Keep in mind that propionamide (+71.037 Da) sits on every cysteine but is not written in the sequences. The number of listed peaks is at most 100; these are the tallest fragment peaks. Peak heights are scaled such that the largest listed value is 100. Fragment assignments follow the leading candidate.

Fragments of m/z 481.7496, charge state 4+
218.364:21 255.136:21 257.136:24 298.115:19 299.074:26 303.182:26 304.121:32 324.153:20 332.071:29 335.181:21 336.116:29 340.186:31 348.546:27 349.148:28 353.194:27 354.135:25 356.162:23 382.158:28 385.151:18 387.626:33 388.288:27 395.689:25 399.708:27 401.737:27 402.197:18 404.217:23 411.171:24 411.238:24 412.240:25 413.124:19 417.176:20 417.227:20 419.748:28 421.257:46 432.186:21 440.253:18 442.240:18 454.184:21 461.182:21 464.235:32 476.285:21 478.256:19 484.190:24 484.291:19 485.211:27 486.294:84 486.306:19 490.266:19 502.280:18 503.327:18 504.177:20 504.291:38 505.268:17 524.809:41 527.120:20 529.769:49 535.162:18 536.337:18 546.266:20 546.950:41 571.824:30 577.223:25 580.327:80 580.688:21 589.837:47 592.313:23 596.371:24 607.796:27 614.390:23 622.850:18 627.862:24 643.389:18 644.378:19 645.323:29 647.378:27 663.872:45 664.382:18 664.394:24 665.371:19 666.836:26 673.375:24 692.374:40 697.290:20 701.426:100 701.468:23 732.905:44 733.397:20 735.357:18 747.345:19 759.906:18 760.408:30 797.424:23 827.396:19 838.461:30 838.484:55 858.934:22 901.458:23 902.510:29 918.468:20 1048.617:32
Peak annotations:
486.294  y4
614.390  y5
701.426  y6
838.484  y7
419.748  y7++
476.285  y8++
1048.617  y9
524.809  y9++
732.905  y12++
546.950  y13+++
596.371  y5-H2O
580.327  y10-H2O++
340.186  int IEP
353.194  int HSK
Call: GEVCCIEPLHSKPELK
Reliability: 99%
PTMs: only the fixed ones | Elemental formula: C83H138N22O26S2 | Monoisotopic mass: 1922.9594 Da | Precursor error: +5.1 ppm | Share of listed intensity explained: 23% | Cleavages seen: 8 of 15 | Source protein: Vacuolar protein sorting-associated protein 8 homolog (VPS8, Q8N3P4)

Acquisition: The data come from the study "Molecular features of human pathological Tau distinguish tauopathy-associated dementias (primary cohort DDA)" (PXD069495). The sample analysed here came from Homo sapiens. Conditions of this sample: material: cerebral cortex; clinical group: chronic traumatic encephalopathy; extract: sarkosyl-insoluble fraction. Proteins were cut into peptides with trypsin. The peptides were measured on timsTOF Pro.